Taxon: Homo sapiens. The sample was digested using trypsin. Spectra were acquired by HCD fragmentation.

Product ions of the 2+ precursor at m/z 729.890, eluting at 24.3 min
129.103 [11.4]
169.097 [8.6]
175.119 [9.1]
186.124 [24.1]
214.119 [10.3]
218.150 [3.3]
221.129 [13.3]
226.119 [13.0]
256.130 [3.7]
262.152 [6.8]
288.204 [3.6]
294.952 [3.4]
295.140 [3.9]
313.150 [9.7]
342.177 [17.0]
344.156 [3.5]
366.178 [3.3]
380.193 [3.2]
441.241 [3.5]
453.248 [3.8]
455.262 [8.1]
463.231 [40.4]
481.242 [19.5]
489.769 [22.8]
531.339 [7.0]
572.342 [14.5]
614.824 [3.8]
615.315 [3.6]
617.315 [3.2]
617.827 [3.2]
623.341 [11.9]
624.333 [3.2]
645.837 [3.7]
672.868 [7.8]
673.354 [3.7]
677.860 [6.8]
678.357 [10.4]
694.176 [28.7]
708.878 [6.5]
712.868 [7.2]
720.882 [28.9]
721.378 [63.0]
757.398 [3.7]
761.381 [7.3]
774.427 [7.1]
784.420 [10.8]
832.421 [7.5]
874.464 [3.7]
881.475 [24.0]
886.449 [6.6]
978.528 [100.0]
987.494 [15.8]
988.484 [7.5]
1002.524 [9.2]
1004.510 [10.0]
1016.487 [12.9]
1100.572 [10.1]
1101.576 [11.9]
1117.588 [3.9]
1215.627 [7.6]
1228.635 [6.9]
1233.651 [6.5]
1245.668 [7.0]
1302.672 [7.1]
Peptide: PAGPGTPPPDSGPLAK
Confidence in the match: 90%
Other contenders: none
Elemental formula: C65H103N17O21 | Monoisotopic mass: 1457.7514 Da | Cleavages seen: 8 of 15 | Protein match: eIF-2-alpha kinase GCN2 (EIF2AK4, Q9P2K8) | Location: 662-677 | Protein's organism: Homo sapiens | Measured neutral mass: 1457.765 Da
Labelled peaks: 129.103 [y1-H2O], 169.097 [b2], 218.150 [y2], 226.119 [b3], 256.130 [internal-PGT], 313.150 [internal-GPGT], 380.193 [b5], 441.241 [y9^2], 453.248 [a6], 463.231 [b6-H2O], 481.242 [b6], 489.769 [y10^2], 572.342 [y6], 645.837 [y14^2], 720.882 [prec-H2O^2], 721.378 [prec-NH3^2], 784.420 [y8], 881.475 [y9], 978.528 [y10], 1233.651 [y13]